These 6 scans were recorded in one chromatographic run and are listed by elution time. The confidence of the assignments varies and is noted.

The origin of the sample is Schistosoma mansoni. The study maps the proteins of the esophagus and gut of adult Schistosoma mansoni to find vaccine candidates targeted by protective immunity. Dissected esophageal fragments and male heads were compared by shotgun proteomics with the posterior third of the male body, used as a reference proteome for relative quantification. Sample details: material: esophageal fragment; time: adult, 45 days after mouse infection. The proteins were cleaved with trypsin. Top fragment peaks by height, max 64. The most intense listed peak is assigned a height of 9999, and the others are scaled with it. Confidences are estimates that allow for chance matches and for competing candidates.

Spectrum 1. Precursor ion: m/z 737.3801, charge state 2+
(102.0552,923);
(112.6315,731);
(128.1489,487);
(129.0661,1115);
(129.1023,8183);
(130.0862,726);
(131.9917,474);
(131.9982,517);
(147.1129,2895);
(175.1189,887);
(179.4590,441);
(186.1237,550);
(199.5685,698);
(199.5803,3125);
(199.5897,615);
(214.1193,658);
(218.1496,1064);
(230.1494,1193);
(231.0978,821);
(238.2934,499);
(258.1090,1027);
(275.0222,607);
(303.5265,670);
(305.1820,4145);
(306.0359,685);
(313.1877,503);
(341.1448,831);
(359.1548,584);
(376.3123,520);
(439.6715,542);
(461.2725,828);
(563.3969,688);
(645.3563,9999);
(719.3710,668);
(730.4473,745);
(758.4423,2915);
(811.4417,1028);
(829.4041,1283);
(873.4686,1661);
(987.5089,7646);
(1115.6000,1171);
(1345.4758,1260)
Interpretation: AGETKNDLPSGVSAK, 0.99
Taxon: Schistosoma mansoni; Observed mass: 1472.746 Da
Interpreted peaks:
y1: 147.11
y2: 218.15
y3: 305.18
y5: 461.27
y7: 645.36
y8: 758.44
y9: 873.47
y10: 987.51
y11: 1115.60
b2: 129.07
b3: 258.11
b4: 359.15
b8: 829.40
y1-H2O: 129.10
y1-NH3: 130.09
b4-H2O: 341.14
internal TK: 230.15
internal ET: 231.10
E immonium: 102.06

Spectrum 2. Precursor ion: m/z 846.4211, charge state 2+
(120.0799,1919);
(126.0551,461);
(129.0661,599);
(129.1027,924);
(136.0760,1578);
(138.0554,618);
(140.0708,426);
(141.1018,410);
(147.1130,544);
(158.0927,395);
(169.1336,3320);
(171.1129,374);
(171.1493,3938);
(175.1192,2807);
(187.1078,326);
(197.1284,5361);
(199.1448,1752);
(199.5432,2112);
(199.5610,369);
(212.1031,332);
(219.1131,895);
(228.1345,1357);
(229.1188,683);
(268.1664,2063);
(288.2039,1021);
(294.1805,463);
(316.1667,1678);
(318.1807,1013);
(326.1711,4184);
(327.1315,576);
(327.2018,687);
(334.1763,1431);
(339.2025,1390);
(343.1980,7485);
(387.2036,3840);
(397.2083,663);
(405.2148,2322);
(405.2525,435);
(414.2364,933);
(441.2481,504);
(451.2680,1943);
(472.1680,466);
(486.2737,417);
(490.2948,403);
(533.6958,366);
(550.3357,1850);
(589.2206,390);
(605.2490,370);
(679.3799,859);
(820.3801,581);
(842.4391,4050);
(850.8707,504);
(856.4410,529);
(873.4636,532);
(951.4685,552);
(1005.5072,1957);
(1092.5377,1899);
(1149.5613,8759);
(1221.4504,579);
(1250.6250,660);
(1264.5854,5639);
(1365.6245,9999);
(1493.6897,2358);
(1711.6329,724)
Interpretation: VVQTDGSYYEVYLR, 0.99
Observed mass: 1690.828 Da
Interpreted peaks:
y1: 175.12
y2: 288.20
y3: 451.27
y4: 550.34
y5: 679.38
y6: 842.44
y7: 1005.51
y8: 1092.54
y9: 1149.56
y10: 1264.59
y11: 1365.62
y12: 1493.69
b2: 199.14
b3: 327.20
y1-NH3: 158.09
a2: 171.15
internal VQ: 228.13
internal EV: 229.12
Y immonium: 136.08

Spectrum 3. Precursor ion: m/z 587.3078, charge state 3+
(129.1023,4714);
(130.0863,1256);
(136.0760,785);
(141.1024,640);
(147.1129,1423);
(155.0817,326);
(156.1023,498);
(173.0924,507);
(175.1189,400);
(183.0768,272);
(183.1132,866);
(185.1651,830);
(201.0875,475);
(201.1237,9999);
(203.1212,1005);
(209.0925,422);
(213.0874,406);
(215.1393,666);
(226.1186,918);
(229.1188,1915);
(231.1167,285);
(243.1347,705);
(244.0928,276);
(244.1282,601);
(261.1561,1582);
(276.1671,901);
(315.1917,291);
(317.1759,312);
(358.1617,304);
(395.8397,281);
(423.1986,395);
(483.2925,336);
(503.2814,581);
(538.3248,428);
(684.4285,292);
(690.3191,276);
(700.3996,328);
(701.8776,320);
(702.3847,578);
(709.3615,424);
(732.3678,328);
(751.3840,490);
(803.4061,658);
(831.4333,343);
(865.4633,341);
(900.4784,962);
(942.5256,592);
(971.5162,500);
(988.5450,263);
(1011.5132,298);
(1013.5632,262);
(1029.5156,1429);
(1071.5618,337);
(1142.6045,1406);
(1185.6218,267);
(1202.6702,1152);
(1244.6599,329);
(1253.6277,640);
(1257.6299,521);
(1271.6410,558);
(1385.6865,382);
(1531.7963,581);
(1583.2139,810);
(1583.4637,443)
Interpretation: DLEAETLLRTDLENK, 0.99
Taxon: Schistosoma mansoni; Observed mass: 1758.902 Da
Interpreted peaks:
y1: 147.11
y2: 261.16
y4: 503.28
y8: 988.55
y10: 1202.67
y12++: 701.88
y13: 1531.80
b2: 229.12
b3: 358.16
b10: 1142.60
b11: 1257.63
y1-H2O: 129.10
y1-NH3: 130.09
y2-NH3: 244.13
y8-NH3: 971.52
a2: 201.12
internal EA-CO: 173.09
internal EA-H2O: 183.08
internal EA: 201.09
internal TL: 215.14
internal LE: 243.13
internal EN: 244.09

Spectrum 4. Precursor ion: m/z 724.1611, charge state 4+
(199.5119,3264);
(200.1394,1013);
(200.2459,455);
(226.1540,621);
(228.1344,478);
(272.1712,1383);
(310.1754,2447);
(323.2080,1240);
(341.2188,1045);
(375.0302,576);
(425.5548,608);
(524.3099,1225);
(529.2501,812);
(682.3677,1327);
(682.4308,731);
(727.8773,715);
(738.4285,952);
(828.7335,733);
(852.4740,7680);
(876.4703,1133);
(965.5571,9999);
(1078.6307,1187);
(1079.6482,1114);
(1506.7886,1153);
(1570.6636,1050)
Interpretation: GIIHFGINLIPPKPTTLTQNDVTIYK, 0.60
Observed mass: 2892.615 Da
Interpreted peaks:
y2: 310.18
y4: 524.31
b7: 738.43
b8: 852.47
b9: 965.56
b10: 1078.63
internal IN-CO: 200.14
internal PK: 226.15
internal IN: 228.13
internal PPK: 323.21
internal INL: 341.22

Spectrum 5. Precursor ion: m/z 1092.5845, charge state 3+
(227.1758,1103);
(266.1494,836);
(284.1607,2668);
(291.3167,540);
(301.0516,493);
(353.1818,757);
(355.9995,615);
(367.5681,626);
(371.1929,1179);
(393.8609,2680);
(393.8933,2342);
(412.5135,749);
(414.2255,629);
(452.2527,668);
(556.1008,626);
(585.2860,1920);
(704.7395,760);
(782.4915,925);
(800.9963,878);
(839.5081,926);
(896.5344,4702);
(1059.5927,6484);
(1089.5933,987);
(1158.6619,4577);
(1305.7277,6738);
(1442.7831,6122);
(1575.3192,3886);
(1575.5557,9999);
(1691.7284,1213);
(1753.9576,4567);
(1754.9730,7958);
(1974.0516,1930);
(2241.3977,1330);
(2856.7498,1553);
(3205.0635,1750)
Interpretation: LLPVSSVDSVSFAGYPTLHFVYGGPGIQLVR, 0.90
Observed mass: 3274.732 Da
Interpreted peaks:
y7: 782.49
y8: 839.51
y9: 896.53
y10: 1059.59
y11: 1158.66
y12: 1305.73
y13: 1442.78
y16: 1753.96
y18: 1974.05
b2: 227.18
internal PVS-H2O: 266.15
internal PVS: 284.16
internal PVSS: 371.19
internal PVSSVD: 585.29
y16 iso1: 1754.97

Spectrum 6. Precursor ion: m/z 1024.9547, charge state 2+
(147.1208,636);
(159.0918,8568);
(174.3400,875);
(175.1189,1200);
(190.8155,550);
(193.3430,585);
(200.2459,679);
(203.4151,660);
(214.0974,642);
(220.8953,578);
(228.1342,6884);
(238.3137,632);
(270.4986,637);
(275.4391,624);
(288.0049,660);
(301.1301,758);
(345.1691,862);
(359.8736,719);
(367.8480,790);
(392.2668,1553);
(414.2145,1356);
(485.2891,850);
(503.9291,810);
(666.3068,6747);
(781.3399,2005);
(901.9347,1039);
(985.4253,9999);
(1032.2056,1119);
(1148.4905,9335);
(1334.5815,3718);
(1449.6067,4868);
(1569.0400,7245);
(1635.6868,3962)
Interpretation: INWWDSVYGFDMSC(+57.02)IR, 0.99
Taxon: Schistosoma mansoni; Observed mass: 2047.895 Da
Interpreted peaks:
y1: 175.12
y5: 666.31
y6: 781.34
y8: 985.43
y9: 1148.49
y11: 1334.58
y12: 1449.61
y13: 1635.69
b2: 228.13
b3: 414.21
internal NW: 301.13
W immonium: 159.09